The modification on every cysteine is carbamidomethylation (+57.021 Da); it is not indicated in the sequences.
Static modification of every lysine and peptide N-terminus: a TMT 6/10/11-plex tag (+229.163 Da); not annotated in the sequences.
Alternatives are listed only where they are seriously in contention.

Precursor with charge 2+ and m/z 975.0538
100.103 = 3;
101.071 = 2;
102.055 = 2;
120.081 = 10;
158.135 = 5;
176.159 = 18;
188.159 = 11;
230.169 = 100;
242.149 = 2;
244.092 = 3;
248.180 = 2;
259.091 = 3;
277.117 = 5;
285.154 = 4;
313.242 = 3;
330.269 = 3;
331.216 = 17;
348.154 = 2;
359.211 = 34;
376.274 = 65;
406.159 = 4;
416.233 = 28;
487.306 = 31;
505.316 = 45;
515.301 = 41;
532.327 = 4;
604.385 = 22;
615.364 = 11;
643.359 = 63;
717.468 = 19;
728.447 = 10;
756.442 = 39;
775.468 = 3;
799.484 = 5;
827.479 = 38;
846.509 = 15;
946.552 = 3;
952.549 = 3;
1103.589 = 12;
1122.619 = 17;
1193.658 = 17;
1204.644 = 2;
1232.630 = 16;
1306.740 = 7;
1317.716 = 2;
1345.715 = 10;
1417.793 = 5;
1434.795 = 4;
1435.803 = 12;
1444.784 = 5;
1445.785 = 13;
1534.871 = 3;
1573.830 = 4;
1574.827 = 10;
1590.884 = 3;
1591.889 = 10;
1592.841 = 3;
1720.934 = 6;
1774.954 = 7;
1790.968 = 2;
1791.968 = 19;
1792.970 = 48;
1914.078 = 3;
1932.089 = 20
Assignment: EGVQLAFEELVEK
Probability correct: 0.99
Mods: only the fixed ones | Precursor error: +0.4 ppm | Share of listed intensity explained: 76% | Bonds covered: 11 of 12 | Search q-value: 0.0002 | From protein: small monomeric GTPase (NEMVEDRAFT_v1g184492, A7S1E6) | Species: Nematostella vectensis | Order taken from the database: F7-E8
Fragment matches: Q immonium = 101.071, E immonium = 102.055, F immonium = 120.081, whole tag = 230.169, int. QL = 242.149, int. EE = 259.091, int. FE = 277.117, int. GVQ = 285.154, a1 = 331.216, int. AFE = 348.154, b1 = 359.211, y1 = 376.274, int. FEE = 406.159, b2 = 416.233, a3 = 487.306, y2 = 505.316, b3 = 515.301, y3 = 604.385, a4 = 615.364, b4 = 643.359, y4 = 717.468, a5 = 728.447, b5 = 756.442, a6 = 799.484, b6 = 827.479, y5 = 846.509, b8 = 1103.589, y7 = 1122.619, y8 = 1193.658, a9 = 1204.644, b9 = 1232.630, y9 = 1306.740, a10 = 1317.716, b10 = 1345.715, y10 = 1434.795, b11 = 1444.784, b12 = 1573.830, y12 = 1590.884

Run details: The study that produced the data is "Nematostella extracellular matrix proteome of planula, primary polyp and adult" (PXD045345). The sample material stems from Nematostella vectensis. Conditions of this sample: material: decellularized mesoglea (extracellular matrix). The protease here was trypsin. The mass spectrometer used for acquisition was Q Exactive.